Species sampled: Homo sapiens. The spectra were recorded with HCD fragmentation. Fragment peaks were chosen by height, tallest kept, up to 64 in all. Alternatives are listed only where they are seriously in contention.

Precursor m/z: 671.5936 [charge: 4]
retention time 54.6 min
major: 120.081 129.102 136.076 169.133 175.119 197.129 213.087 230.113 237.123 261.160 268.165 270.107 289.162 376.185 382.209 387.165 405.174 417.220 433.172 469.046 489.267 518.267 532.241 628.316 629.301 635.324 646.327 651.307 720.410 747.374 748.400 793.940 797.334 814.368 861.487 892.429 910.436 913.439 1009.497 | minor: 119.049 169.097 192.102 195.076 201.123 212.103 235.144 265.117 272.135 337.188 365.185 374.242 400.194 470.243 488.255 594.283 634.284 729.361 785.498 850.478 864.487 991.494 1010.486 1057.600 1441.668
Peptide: KMDIFLLPVANPDGYVYTQTQNR - 99%
Modified residues: none; Molecular formula: C121H187N31O36S; Calculated monoisotopic mass: 2682.3476 Da; Precursor error: -0.8 ppm; Cleavages seen: 14 of 22; Measured neutral mass: 2682.345 Da
What each peak is:
- 120.08: Imm-F
- 136.08: Imm-Y
- 169.13: int(PV-CO)
- 175.12: y1
- 197.13: int(PV)
- 212.10: int(NP)
- 213.09: int(PD)
- 230.11: int(TQ)
- 237.12: int(YT-CO)
- 261.16: int(IF)
- 265.12: int(YT)
- 268.17: int(PVA)
- 270.11: int(PDG)
- 272.14: y2-NH3
- 289.16: y2
- 365.19: y6-H2O++
- 374.24: int(IFL)
- 376.19: int(DIF)
- 382.21: int(PVAN)
- 400.19: y3-NH3
- 417.22: y3
- 433.17: int(PDGY)
- 470.24: b4-H2O
- 488.26: b4
- 489.27: int(DIFL)
- 518.27: y4
- 532.24: int(PDGYV)
- 594.28: int(PVANPD)
- 628.32: y5-H2O
- 629.30: y5-NH3
- 635.32: b5
- 646.33: y5
- 720.41: a6
- 729.36: y6-H2O
- 747.37: y6
- 748.40: b6
- 861.49: b7
- 892.43: y7-H2O
- 910.44: y7
- 991.49: y8-H2O
- 1009.50: y8
- 1057.60: b9
- 1441.67: y12